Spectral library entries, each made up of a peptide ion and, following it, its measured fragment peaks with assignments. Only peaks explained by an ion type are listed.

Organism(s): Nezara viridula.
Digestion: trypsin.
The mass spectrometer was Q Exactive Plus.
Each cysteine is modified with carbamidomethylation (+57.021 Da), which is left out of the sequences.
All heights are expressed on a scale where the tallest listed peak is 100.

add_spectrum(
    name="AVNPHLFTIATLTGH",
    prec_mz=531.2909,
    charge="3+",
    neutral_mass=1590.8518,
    mass_to_charge=[110.071, 120.080, 143.118, 156.076, 171.112, 213.097, 223.155, 235.118, 251.149, 314.146, 427.231, 432.224, 528.276, 599.312, 605.834, 862.455, 880.459, 960.508],
    h=[37, 20, 100, 66, 41, 40, 16, 21, 24, 48, 34, 22, 49, 40, 10, 25, 30, 19],
    label=["imm. H", "imm. F", "a2", "y1", "b2", "y2", "internal HL-CO", "internal PH", "internal HL", "y3", "y4", "b8-NH3++", "y5", "y6", "y11++", "b8-H2O", "b8", "y9"]
)
Certainty: 99%